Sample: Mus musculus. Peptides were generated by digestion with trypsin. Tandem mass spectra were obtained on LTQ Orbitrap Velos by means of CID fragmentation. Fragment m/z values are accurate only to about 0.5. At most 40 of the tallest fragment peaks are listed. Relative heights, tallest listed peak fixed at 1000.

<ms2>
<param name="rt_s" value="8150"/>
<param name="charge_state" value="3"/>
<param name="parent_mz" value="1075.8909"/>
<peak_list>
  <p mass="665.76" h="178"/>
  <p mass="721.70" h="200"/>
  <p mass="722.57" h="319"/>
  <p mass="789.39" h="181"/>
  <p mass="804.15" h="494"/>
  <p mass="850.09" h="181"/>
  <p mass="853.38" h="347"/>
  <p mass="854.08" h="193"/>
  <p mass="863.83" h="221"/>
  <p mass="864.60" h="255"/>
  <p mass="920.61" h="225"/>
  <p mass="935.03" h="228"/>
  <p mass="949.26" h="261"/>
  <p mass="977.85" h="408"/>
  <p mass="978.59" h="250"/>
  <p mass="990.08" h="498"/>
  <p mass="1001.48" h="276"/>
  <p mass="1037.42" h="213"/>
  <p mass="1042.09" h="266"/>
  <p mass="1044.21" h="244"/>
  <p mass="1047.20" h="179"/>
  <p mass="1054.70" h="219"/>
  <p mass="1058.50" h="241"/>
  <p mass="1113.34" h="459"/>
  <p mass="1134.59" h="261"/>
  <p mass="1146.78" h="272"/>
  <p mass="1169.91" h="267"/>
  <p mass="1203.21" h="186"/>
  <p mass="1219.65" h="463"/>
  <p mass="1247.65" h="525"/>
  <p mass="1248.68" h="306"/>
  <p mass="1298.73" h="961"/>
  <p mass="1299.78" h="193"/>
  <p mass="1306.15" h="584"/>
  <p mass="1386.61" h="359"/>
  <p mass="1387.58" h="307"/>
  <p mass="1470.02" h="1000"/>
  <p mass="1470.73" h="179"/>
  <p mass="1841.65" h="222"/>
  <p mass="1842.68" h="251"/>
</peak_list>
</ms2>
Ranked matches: {"C(+125.05)PK(+229.16)PVIAAIHGGC(+125.05)IGGGVDLVSAC(+125.05)DIR": 0.99}
Theoretical neutral mass: 3224.6347 Da
Share of listed intensity explained: 53%
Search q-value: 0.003
Protein's organism: Mus musculus
Observed mass: 3224.651 Da
Assigned peaks:
* 1470.02 = b25(2+)
* 1247.65 = b9
* 990.08 = y18(2+)
* 1113.34 = b19(2+)
* 977.85 = b16(2+)
* 1386.61 = y13
* 1387.58 = y13 isotope
* 1248.68 = b9 isotope
* 1001.48 = y8
* 1169.91 = b20(2+)
* 949.26 = b15(2+)
* 1134.59 = b8
* 864.60 = y15(2+)
* 1842.68 = y17 isotope
* 920.61 = b14(2+)
* 1841.65 = y17
* 863.83 = b13(2+)
* 1037.42 = y19-H2O(2+)
* 721.70 = b11(2+) or y20(3+)
* 789.39 = y6
* 1470.73 = a12